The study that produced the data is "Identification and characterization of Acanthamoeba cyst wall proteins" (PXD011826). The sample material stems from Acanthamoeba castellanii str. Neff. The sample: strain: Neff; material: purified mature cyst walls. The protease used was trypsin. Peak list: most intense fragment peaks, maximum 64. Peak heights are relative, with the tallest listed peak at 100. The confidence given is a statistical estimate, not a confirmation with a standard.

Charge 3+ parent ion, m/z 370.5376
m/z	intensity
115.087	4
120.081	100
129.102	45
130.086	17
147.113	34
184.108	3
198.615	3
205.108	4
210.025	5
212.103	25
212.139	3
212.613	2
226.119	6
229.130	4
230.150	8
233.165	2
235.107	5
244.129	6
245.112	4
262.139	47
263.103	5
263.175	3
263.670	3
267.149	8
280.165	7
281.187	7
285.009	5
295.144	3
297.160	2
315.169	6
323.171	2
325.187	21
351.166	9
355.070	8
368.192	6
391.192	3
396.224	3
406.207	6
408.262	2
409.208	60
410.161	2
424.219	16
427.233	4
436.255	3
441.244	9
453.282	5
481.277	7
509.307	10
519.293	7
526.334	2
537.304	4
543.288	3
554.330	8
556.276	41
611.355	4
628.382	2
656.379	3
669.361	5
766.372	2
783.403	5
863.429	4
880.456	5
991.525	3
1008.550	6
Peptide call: TKPNLFFDK [99%]
Modified residues: none
Molecular formula: C53H80N12O14
Matched intensity: 78%
Bonds covered: 8 of 8
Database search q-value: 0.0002
Protein match: WH2 motif domain containing protein (ACA1_127630, L8GE17)
Species: Acanthamoeba castellanii
Precursor neutral mass: 1108.591 Da
Order not shown by the fragments: none
Ions assigned:
- 147.113: y1 +K
- 262.139: y2 +D
- 409.208: y3 +F
- 205.108: y3^2
- 556.276: y4 +F
- 669.361: y5 +L
- 783.403: y6 +N
- 880.456: y7 +P
- 1008.550: y8 +K
- 230.150: b2 +TK
- 441.244: b4 +PN
- 554.330: b5 +L
- 129.102: y1-18
- 130.086: y1-17
- 244.129: y2-18
- 245.112: y2-17
- 766.372: y6-17
- 863.429: y7-17
- 991.525: y8-17
- 212.139: b2-18
- 424.219: b4-17
- 212.613: b4-17^2
- 537.304: b5-17
- 526.334: a5
- 184.108: PN-28 internal
- 212.103: PN internal
- 235.107: FD-28 internal
- 263.103: FD internal
- 267.149: FF-28 internal
- 295.144: FF internal
- 325.187: PNL internal
- 453.282: KPNL internal
- 120.081: immonium F